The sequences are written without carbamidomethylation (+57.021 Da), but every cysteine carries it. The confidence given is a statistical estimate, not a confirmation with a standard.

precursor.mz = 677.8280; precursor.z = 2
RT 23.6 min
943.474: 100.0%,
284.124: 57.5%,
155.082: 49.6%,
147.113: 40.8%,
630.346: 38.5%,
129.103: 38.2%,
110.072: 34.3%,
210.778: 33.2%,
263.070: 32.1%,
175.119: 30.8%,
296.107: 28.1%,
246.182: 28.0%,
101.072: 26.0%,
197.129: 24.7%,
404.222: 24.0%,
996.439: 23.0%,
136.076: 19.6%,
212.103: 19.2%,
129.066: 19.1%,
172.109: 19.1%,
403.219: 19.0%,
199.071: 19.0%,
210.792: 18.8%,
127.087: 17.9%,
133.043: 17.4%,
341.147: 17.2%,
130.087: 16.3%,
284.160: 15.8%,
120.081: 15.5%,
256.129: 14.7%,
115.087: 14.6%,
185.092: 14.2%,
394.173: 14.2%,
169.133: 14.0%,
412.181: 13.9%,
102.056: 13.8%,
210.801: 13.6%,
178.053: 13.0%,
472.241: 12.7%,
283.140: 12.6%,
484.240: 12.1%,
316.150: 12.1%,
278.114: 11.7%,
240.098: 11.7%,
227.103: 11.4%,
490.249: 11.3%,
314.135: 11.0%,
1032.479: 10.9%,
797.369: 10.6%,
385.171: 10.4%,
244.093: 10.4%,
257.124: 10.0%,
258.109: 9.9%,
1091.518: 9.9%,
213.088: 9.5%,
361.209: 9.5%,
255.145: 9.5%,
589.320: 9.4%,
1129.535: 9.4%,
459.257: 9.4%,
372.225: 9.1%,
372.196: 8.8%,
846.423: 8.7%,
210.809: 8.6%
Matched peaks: [(101.072, "a2"), (102.056, "immonium E"), (129.066, "b2"), (129.103, "y1-18"), (130.087, "y1-17"), (147.113, "y1"), (212.103, "internal GPG"), (246.182, "y2"), (255.145, "a4"), (283.140, "b4"), (284.124, "internal PGE"), (314.135, "internal EPS"), (341.147, "internal GPGE"), (385.171, "internal PTDA"), (394.173, "b5-18"), (412.181, "b5"), (472.241, "y9^2"), (484.240, "internal PTDAV"), (630.346, "y6"), (846.423, "y8"), (943.474, "y9"), (1129.535, "y11")]
Match: AGPGEPSEPTDAVK 0.98
Calculated mass: 1353.6412 Da
Error: +0.2 ppm
Matched intensity: 43%
Cleavages seen: 8 of 13
Observed mass: 1353.641 Da

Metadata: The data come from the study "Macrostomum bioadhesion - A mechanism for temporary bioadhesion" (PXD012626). This one is from Macrostomum lignano. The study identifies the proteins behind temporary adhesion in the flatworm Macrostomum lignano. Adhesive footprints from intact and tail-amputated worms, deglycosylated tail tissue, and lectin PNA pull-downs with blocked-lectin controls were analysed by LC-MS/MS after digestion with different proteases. Recorded for this sample: strain: DV1; material: tail tissue; extract: deglycosylated. Proteins were digested with trypsin. Note that the data were acquired on Q Exactive with HCD fragmentation.